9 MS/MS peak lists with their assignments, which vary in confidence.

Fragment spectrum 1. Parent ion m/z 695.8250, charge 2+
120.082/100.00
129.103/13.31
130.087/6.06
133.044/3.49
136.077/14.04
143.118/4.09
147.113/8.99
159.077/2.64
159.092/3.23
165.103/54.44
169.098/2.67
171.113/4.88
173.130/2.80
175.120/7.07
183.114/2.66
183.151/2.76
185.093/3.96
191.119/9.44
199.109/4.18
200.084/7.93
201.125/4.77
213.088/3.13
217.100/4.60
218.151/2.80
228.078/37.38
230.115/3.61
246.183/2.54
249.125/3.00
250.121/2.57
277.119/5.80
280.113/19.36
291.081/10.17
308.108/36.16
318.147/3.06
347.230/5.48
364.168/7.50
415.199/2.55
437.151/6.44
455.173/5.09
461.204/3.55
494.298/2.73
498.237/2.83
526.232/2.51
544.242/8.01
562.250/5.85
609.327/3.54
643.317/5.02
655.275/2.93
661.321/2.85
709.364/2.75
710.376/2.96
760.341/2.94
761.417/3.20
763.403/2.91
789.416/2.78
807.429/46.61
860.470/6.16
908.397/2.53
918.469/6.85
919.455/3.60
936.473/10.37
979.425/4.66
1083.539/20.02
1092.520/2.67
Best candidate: FC(cam)FEPTS(fo)FTVK - very likely
Precursor mass error: +5.7 ppm
Bond coverage: 9 of 10
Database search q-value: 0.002
Fragment ions:
120.082/100.00 <imm F>
129.103/13.31 <y1-H2O>
130.087/6.06 <y1-NH3>
133.044/3.49 <imm C(cam)>
136.077/14.04 <?>
143.118/4.09 <?>
147.113/8.99 <y1>
159.077/2.64 <?>
159.092/3.23 <?>
165.103/54.44 <?>
169.098/2.67 <?>
171.113/4.88 <PT-CO internal>
173.130/2.80 <TV-CO internal>
175.120/7.07 <?>
183.114/2.66 <TV-H2O internal>
183.151/2.76 <?>
185.093/3.96 <?>
191.119/9.44 <?>
199.109/4.18 <PT internal>
200.084/7.93 <?>
201.125/4.77 <TV internal>
213.088/3.13 <?>
217.100/4.60 <?>
218.151/2.80 <?>
228.078/37.38 <?>
230.115/3.61 <?>
246.183/2.54 <y2>
249.125/3.00 <FT internal>
250.121/2.57 <?>
277.119/5.80 <FE internal>
280.113/19.36 <a2>
291.081/10.17 <?>
308.108/36.16 <b2>
318.147/3.06 <?>
347.230/5.48 <y3>
364.168/7.50 <?>
415.199/2.55 <?>
437.151/6.44 <C(cam)FE internal>
455.173/5.09 <b3>
461.204/3.55 <PTS(fo)F internal>
494.298/2.73 <y4>
498.237/2.83 <?>
526.232/2.51 <?>
544.242/8.01 <?>
562.250/5.85 <PTS(fo)FT internal>
609.327/3.54 <y5>
643.317/5.02 <?>
655.275/2.93 <?>
661.321/2.85 <PTS(fo)FTV internal>
709.364/2.75 <?>
710.376/2.96 <y6>
760.341/2.94 <?>
761.417/3.20 <?>
763.403/2.91 <?>
789.416/2.78 <y7-H2O>
807.429/46.61 <y7>
860.470/6.16 <?>
908.397/2.53 <?>
918.469/6.85 <y8-H2O>
919.455/3.60 <y8-NH3>
936.473/10.37 <y8>
979.425/4.66 <?>
1083.539/20.02 <y9>
1092.520/2.67 <?>

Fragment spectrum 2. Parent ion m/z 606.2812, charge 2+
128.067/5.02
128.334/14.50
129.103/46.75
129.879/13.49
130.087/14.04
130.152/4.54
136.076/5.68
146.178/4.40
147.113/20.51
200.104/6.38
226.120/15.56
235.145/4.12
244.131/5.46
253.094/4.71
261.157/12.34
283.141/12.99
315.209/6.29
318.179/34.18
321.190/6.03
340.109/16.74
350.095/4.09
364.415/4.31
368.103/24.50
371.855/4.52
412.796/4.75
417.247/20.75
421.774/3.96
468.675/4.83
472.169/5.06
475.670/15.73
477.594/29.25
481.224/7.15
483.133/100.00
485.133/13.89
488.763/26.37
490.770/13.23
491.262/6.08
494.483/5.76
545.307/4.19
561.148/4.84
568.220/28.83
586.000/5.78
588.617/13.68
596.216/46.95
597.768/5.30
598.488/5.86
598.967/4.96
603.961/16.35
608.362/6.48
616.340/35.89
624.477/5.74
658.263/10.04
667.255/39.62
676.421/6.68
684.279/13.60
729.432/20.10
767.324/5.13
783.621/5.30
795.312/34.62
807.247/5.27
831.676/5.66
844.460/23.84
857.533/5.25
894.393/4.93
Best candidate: C(pyrocam)SHDIAQVGNK - likely
Fragment ions:
128.067/5.02 <?>
128.334/14.50 <?>
129.103/46.75 <y1-H2O>
129.879/13.49 <?>
130.087/14.04 <y1-NH3>
130.152/4.54 <?>
136.076/5.68 <?>
146.178/4.40 <?>
147.113/20.51 <y1>
200.104/6.38 <AQ internal>
226.120/15.56 <?>
235.145/4.12 <?>
244.131/5.46 <y2-NH3>
253.094/4.71 <HD internal>
261.157/12.34 <y2>
283.141/12.99 <?>
315.209/6.29 <?>
318.179/34.18 <y3>
321.190/6.03 <?>
340.109/16.74 <a3>
350.095/4.09 <b3-H2O>
364.415/4.31 <?>
368.103/24.50 <b3>
371.855/4.52 <?>
412.796/4.75 <?>
417.247/20.75 <y4>
421.774/3.96 <?>
468.675/4.83 <?>
472.169/5.06 <?>
475.670/15.73 <?>
477.594/29.25 <?>
481.224/7.15 <?>
483.133/100.00 <b4>
485.133/13.89 <?>
488.763/26.37 <?>
490.770/13.23 <?>
491.262/6.08 <y9++>
494.483/5.76 <?>
545.307/4.19 <y5>
561.148/4.84 <?>
568.220/28.83 <a5>
586.000/5.78 <?>
588.617/13.68 <?>
596.216/46.95 <b5>
597.768/5.30 <precursor-NH3++>
598.488/5.86 <?>
598.967/4.96 <?>
603.961/16.35 <?>
608.362/6.48 <?>
616.340/35.89 <y6>
624.477/5.74 <?>
658.263/10.04 <?>
667.255/39.62 <b6>
676.421/6.68 <?>
684.279/13.60 <?>
729.432/20.10 <y7>
767.324/5.13 <?>
783.621/5.30 <?>
795.312/34.62 <b7>
807.247/5.27 <?>
831.676/5.66 <?>
844.460/23.84 <y8>
857.533/5.25 <?>
894.393/4.93 <b8>

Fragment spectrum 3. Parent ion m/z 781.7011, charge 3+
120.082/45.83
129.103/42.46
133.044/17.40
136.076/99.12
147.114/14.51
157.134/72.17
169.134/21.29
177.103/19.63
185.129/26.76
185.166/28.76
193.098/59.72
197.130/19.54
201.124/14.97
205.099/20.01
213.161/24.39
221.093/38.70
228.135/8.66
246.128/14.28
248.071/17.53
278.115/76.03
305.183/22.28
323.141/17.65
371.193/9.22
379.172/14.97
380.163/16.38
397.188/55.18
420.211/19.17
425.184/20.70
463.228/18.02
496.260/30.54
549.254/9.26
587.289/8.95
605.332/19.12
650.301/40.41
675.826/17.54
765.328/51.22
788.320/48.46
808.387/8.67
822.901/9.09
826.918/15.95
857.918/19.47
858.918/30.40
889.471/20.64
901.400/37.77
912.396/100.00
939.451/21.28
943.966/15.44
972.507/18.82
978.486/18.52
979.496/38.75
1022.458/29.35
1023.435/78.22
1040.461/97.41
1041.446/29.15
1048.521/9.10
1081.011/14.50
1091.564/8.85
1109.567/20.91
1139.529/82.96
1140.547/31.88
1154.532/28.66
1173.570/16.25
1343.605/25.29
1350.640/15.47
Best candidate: M(ox)D(-h2o)LTAEELKEEKDLAYSC(cam)LS - long shot; alternatively M(ox)DLTAEE(-h2o)LKEEKDLAYSC(cam)LS - long shot; alternatively M(ox)DLTAE(-h2o)ELKEEKDLAYSC(cam)LS - long shot; alternatively M(ox)DLT(-h2o)AEELKEEKDLAYSC(cam)LS - long shot
The fragments leave the site open.
Fragment ions for the first candidate:
120.082/45.83 <?>
129.103/42.46 <?>
133.044/17.40 <imm C(cam)>
136.076/99.12 <imm Y>
147.114/14.51 <?>
157.134/72.17 <?>
169.134/21.29 <?>
177.103/19.63 <?>
185.129/26.76 <?>
185.166/28.76 <?>
193.098/59.72 <?>
197.130/19.54 <?>
201.124/14.97 <y2-H2O>
205.099/20.01 <?>
213.161/24.39 <?>
221.093/38.70 <?>
228.135/8.66 <?>
246.128/14.28 <?>
248.071/17.53 <?>
278.115/76.03 <?>
305.183/22.28 <?>
323.141/17.65 <?>
371.193/9.22 <?>
379.172/14.97 <y3>
380.163/16.38 <?>
397.188/55.18 <?>
420.211/19.17 <?>
425.184/20.70 <?>
463.228/18.02 <?>
496.260/30.54 <?>
549.254/9.26 <?>
587.289/8.95 <?>
605.332/19.12 <?>
650.301/40.41 <?>
675.826/17.54 <?>
765.328/51.22 <?>
788.320/48.46 <b7>
808.387/8.67 <?>
822.901/9.09 <?>
826.918/15.95 <?>
857.918/19.47 <b15++>
858.918/30.40 <?>
889.471/20.64 <?>
901.400/37.77 <b8>
912.396/100.00 <?>
939.451/21.28 <b16++>
943.966/15.44 <?>
972.507/18.82 <?>
978.486/18.52 <?>
979.496/38.75 <?>
1022.458/29.35 <?>
1023.435/78.22 <?>
1040.461/97.41 <?>
1041.446/29.15 <?>
1048.521/9.10 <?>
1081.011/14.50 <?>
1091.564/8.85 <?>
1109.567/20.91 <?>
1139.529/82.96 <?>
1140.547/31.88 <b10-H2O>
1154.532/28.66 <?>
1173.570/16.25 <?>
1343.605/25.29 <?>
1350.640/15.47 <?>

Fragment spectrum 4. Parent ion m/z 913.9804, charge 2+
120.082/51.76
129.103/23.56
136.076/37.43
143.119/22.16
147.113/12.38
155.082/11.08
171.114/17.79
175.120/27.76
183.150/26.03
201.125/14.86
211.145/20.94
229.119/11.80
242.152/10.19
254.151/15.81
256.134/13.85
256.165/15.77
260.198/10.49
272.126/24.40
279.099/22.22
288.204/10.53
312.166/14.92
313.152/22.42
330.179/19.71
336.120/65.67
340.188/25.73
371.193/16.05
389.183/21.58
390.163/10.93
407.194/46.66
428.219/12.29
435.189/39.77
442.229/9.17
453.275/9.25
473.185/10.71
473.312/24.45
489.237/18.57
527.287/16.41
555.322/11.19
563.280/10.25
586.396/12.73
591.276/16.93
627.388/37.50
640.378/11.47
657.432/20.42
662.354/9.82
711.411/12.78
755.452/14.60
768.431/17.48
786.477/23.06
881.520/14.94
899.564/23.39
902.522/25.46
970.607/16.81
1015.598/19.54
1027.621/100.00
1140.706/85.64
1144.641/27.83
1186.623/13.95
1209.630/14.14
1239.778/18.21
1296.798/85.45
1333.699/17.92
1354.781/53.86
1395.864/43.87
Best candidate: (fo)-LNGC(cam)PIELFQPEILR - very likely
Precursor mass error: +3.6 ppm
Bond coverage: 10 of 14
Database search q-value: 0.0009
Fragment ions:
120.082/51.76 <imm F>
129.103/23.56 <?>
136.076/37.43 <?>
143.119/22.16 <?>
147.113/12.38 <?>
155.082/11.08 <?>
171.114/17.79 <?>
175.120/27.76 <y1>
183.150/26.03 <?>
201.125/14.86 <?>
211.145/20.94 <?>
229.119/11.80 <?>
242.152/10.19 <?>
254.151/15.81 <?>
256.134/13.85 <b2>
256.165/15.77 <?>
260.198/10.49 <?>
272.126/24.40 <?>
279.099/22.22 <?>
288.204/10.53 <y2>
312.166/14.92 <?>
313.152/22.42 <b3>
330.179/19.71 <?>
336.120/65.67 <?>
340.188/25.73 <PIE internal>
371.193/16.05 <?>
389.183/21.58 <?>
390.163/10.93 <?>
407.194/46.66 <?>
428.219/12.29 <?>
435.189/39.77 <?>
442.229/9.17 <?>
453.275/9.25 <PIEL internal>
473.185/10.71 <b4>
473.312/24.45 <?>
489.237/18.57 <?>
527.287/16.41 <?>
555.322/11.19 <?>
563.280/10.25 <?>
586.396/12.73 <?>
591.276/16.93 <?>
627.388/37.50 <y5>
640.378/11.47 <?>
657.432/20.42 <?>
662.354/9.82 <?>
711.411/12.78 <?>
755.452/14.60 <y6>
768.431/17.48 <?>
786.477/23.06 <?>
881.520/14.94 <?>
899.564/23.39 <?>
902.522/25.46 <y7>
970.607/16.81 <?>
1015.598/19.54 <y8>
1027.621/100.00 <?>
1140.706/85.64 <?>
1144.641/27.83 <y9>
1186.623/13.95 <?>
1209.630/14.14 <?>
1239.778/18.21 <?>
1296.798/85.45 <?>
1333.699/17.92 <?>
1354.781/53.86 <y11>
1395.864/43.87 <?>

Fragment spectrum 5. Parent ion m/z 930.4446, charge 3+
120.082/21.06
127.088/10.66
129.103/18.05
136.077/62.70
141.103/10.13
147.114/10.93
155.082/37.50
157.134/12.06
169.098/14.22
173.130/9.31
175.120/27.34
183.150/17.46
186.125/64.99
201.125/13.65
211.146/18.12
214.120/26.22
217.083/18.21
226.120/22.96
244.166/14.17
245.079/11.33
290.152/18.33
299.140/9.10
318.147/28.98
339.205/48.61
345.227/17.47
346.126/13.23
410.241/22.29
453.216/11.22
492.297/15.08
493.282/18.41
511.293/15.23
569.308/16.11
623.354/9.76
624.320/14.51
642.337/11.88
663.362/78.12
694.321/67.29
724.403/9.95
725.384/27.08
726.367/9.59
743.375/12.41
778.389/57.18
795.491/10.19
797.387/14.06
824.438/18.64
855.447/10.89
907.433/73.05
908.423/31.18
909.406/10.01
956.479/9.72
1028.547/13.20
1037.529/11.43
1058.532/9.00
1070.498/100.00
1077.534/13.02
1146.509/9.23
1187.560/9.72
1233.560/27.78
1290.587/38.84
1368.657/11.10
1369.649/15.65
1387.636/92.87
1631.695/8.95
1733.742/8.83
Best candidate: NVPLQATMTVTDEPGYYEDGNFGIR at M+2 - near certain
Bond coverage: 15 of 24
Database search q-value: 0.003
Fragment ions:
120.082/21.06 <imm F>
127.088/10.66 <PG-CO internal>
129.103/18.05 <?>
136.077/62.70 <imm Y>
141.103/10.13 <?>
147.114/10.93 <?>
155.082/37.50 <PG internal>
157.134/12.06 <?>
169.098/14.22 <?>
173.130/9.31 <TV-CO internal>
175.120/27.34 <y1>
183.150/17.46 <PL-CO internal>
186.125/64.99 <a2>
201.125/13.65 <TV internal>
211.146/18.12 <PL internal>
214.120/26.22 <b2>
217.083/18.21 <TD internal>
226.120/22.96 <?>
244.166/14.17 <?>
245.079/11.33 <DE internal>
290.152/18.33 <?>
299.140/9.10 <?>
318.147/28.98 <PGY internal>
339.205/48.61 <PLQ internal>
345.227/17.47 <y3>
346.126/13.23 <TDE internal>
410.241/22.29 <PLQA internal>
453.216/11.22 <?>
492.297/15.08 <y4>
493.282/18.41 <?>
511.293/15.23 <PLQAT internal>
569.308/16.11 <?>
623.354/9.76 <b6>
624.320/14.51 <?>
642.337/11.88 <?>
663.362/78.12 <y6>
694.321/67.29 <y12++>
724.403/9.95 <b7>
725.384/27.08 <?>
726.367/9.59 <?>
743.375/12.41 <?>
778.389/57.18 <y7>
795.491/10.19 <?>
797.387/14.06 <?>
824.438/18.64 <?>
855.447/10.89 <b8>
907.433/73.05 <y8>
908.423/31.18 <?>
909.406/10.01 <?>
956.479/9.72 <?>
1028.547/13.20 <?>
1037.529/11.43 <?>
1058.532/9.00 <?>
1070.498/100.00 <y9>
1077.534/13.02 <?>
1146.509/9.23 <?>
1187.560/9.72 <?>
1233.560/27.78 <y10>
1290.587/38.84 <y11>
1368.657/11.10 <?>
1369.649/15.65 <?>
1387.636/92.87 <y12>
1631.695/8.95 <y14>
1733.742/8.83 <?>

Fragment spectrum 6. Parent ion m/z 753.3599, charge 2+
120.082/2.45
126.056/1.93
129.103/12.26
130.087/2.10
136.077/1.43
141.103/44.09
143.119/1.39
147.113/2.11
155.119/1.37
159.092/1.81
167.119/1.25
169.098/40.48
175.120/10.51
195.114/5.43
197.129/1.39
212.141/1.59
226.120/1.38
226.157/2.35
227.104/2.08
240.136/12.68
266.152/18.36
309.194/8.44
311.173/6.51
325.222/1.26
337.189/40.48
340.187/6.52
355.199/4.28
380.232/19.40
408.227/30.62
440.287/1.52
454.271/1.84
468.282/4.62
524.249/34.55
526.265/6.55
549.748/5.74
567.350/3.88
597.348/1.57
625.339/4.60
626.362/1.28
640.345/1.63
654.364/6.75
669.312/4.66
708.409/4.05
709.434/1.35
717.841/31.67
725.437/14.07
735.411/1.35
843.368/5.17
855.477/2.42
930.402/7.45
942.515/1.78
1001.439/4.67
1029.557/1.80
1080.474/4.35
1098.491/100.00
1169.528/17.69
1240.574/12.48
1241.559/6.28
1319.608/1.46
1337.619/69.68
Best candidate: APPAAPASGFDGYER - near certain
Precursor mass error: +7.0 ppm
Bond coverage: 10 of 14
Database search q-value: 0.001
Fragment ions:
120.082/2.45 <imm F>
126.056/1.93 <?>
129.103/12.26 <?>
130.087/2.10 <?>
136.077/1.43 <imm Y>
141.103/44.09 <a2>
143.119/1.39 <?>
147.113/2.11 <?>
155.119/1.37 <?>
159.092/1.81 <?>
167.119/1.25 <PP-CO internal>
169.098/40.48 <b2>
175.120/10.51 <y1>
195.114/5.43 <PP internal>
197.129/1.39 <?>
212.141/1.59 <?>
226.120/1.38 <?>
226.157/2.35 <?>
227.104/2.08 <?>
240.136/12.68 <PAA internal>
266.152/18.36 <b3>
309.194/8.44 <a4>
311.173/6.51 <AAPA internal>
325.222/1.26 <?>
337.189/40.48 <b4>
340.187/6.52 <?>
355.199/4.28 <?>
380.232/19.40 <a5>
408.227/30.62 <b5>
440.287/1.52 <?>
454.271/1.84 <?>
468.282/4.62 <?>
524.249/34.55 <y4>
526.265/6.55 <?>
549.748/5.74 <y10++>
567.350/3.88 <?>
597.348/1.57 <?>
625.339/4.60 <?>
626.362/1.28 <?>
640.345/1.63 <?>
654.364/6.75 <?>
669.312/4.66 <y13++>
708.409/4.05 <?>
709.434/1.35 <?>
717.841/31.67 <y14++>
725.437/14.07 <?>
735.411/1.35 <?>
843.368/5.17 <y7>
855.477/2.42 <?>
930.402/7.45 <y8>
942.515/1.78 <?>
1001.439/4.67 <y9>
1029.557/1.80 <?>
1080.474/4.35 <y10-H2O>
1098.491/100.00 <y10>
1169.528/17.69 <y11>
1240.574/12.48 <y12>
1241.559/6.28 <?>
1319.608/1.46 <y13-H2O>
1337.619/69.68 <y13>

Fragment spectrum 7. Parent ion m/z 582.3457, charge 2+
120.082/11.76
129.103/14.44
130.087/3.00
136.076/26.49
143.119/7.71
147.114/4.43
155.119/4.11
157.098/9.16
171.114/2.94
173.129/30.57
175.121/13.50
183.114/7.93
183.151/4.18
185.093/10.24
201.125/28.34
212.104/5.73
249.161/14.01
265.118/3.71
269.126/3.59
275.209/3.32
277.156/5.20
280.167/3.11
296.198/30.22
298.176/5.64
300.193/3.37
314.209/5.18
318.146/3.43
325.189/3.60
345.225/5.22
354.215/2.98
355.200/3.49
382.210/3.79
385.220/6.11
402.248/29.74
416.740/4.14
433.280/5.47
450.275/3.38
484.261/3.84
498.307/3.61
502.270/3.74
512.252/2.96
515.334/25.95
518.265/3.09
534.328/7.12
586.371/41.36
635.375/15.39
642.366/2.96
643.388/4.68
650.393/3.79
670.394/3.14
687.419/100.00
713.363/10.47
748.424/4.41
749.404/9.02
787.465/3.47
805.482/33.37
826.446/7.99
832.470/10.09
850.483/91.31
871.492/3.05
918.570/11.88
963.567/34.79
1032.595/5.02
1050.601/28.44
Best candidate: LSLYTALGGIR - near certain
Precursor mass error: +5.0 ppm
Bond coverage: 9 of 10
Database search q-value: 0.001
Fragment ions:
120.082/11.76 <?>
129.103/14.44 <?>
130.087/3.00 <?>
136.076/26.49 <imm Y>
143.119/7.71 <LG-CO internal>
147.114/4.43 <?>
155.119/4.11 <?>
157.098/9.16 <?>
171.114/2.94 <LG internal>
173.129/30.57 <a2>
175.121/13.50 <y1>
183.114/7.93 <b2-H2O>
183.151/4.18 <?>
185.093/10.24 <?>
201.125/28.34 <b2>
212.104/5.73 <?>
249.161/14.01 <LY-CO internal>
265.118/3.71 <YT internal>
269.126/3.59 <?>
275.209/3.32 <?>
277.156/5.20 <LY internal>
280.167/3.11 <?>
296.198/30.22 <b3-H2O>
298.176/5.64 <?>
300.193/3.37 <?>
314.209/5.18 <b3>
318.146/3.43 <?>
325.189/3.60 <?>
345.225/5.22 <y3>
354.215/2.98 <?>
355.200/3.49 <?>
382.210/3.79 <?>
385.220/6.11 <y4-NH3>
402.248/29.74 <y4>
416.740/4.14 <y8-H2O++>
433.280/5.47 <?>
450.275/3.38 <?>
484.261/3.84 <?>
498.307/3.61 <y5-NH3>
502.270/3.74 <?>
512.252/2.96 <?>
515.334/25.95 <y5>
518.265/3.09 <?>
534.328/7.12 <?>
586.371/41.36 <y6>
635.375/15.39 <?>
642.366/2.96 <?>
643.388/4.68 <?>
650.393/3.79 <?>
670.394/3.14 <y7-NH3>
687.419/100.00 <y7>
713.363/10.47 <?>
748.424/4.41 <?>
749.404/9.02 <?>
787.465/3.47 <?>
805.482/33.37 <?>
826.446/7.99 <?>
832.470/10.09 <y8-H2O>
850.483/91.31 <y8>
871.492/3.05 <?>
918.570/11.88 <?>
963.567/34.79 <y9>
1032.595/5.02 <y10-H2O>
1050.601/28.44 <y10>

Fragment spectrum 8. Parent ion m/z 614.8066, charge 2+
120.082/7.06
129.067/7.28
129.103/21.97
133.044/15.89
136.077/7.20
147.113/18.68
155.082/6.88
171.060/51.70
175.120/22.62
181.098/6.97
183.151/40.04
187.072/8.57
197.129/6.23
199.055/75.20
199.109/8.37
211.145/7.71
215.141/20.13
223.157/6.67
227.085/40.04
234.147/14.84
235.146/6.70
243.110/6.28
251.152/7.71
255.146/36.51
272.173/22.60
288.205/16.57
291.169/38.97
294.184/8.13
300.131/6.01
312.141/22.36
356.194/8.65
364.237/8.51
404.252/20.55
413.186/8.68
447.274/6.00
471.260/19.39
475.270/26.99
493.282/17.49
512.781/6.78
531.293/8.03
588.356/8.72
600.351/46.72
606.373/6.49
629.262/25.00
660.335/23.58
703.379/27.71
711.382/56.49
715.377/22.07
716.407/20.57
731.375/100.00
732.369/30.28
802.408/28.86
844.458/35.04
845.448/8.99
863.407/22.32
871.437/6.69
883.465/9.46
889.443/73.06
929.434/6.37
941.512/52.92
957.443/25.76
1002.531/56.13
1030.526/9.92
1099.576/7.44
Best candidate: unknown

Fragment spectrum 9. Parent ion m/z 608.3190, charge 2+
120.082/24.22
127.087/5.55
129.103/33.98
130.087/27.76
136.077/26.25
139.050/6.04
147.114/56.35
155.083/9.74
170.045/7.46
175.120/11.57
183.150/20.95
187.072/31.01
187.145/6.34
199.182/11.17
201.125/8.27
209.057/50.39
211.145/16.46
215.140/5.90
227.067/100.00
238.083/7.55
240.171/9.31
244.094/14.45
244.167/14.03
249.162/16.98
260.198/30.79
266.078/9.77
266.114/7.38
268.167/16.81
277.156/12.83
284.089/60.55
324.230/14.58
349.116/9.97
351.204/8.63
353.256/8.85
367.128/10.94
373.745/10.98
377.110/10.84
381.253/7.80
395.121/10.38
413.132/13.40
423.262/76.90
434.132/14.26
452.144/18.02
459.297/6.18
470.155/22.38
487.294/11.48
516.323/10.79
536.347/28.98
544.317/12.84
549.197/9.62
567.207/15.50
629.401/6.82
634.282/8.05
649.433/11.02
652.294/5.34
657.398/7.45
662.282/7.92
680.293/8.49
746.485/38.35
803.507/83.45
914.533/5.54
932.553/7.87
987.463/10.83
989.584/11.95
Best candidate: EN(-nh3)GEGPLIYLK - likely
Fragment ions:
120.082/24.22 <?>
127.087/5.55 <GP-CO internal>
129.103/33.98 <y1-H2O>
130.087/27.76 <y1-NH3>
136.077/26.25 <imm Y>
139.050/6.04 <?>
147.114/56.35 <y1>
155.083/9.74 <GP internal>
170.045/7.46 <?>
175.120/11.57 <?>
183.150/20.95 <PL-CO internal>
187.072/31.01 <GE internal>
187.145/6.34 <?>
199.182/11.17 <?>
201.125/8.27 <?>
209.057/50.39 <b2-H2O>
211.145/16.46 <PL internal>
215.140/5.90 <?>
227.067/100.00 <b2>
238.083/7.55 <?>
240.171/9.31 <?>
244.094/14.45 <GEG internal>
244.167/14.03 <?>
249.162/16.98 <IY-CO internal>
260.198/30.79 <y2>
266.078/9.77 <b3-H2O>
266.114/7.38 <?>
268.167/16.81 <GPL internal>
277.156/12.83 <IY internal>
284.089/60.55 <b3>
324.230/14.58 <PLI internal>
349.116/9.97 <?>
351.204/8.63 <?>
353.256/8.85 <?>
367.128/10.94 <?>
373.745/10.98 <y6++>
377.110/10.84 <?>
381.253/7.80 <GPLI internal>
395.121/10.38 <b4-H2O>
413.132/13.40 <b4>
423.262/76.90 <y3>
434.132/14.26 <?>
452.144/18.02 <b5-H2O>
459.297/6.18 <?>
470.155/22.38 <b5>
487.294/11.48 <PLIY internal>
516.323/10.79 <?>
536.347/28.98 <y4>
544.317/12.84 <?>
549.197/9.62 <b6-H2O>
567.207/15.50 <b6>
629.401/6.82 <?>
634.282/8.05 <?>
649.433/11.02 <y5>
652.294/5.34 <a7>
657.398/7.45 <?>
662.282/7.92 <b7-H2O>
680.293/8.49 <b7>
746.485/38.35 <y6>
803.507/83.45 <y7>
914.533/5.54 <y8-H2O>
932.553/7.87 <y8>
987.463/10.83 <?>
989.584/11.95 <?>

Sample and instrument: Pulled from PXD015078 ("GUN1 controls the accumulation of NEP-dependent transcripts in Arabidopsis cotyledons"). In terms of species, the sample is from Arabidopsis thaliana. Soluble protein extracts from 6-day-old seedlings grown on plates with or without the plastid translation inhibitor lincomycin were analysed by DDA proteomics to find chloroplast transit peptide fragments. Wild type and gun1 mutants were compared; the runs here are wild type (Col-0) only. Protein cleavage by trypsin. Acquisition was done on Q Exactive.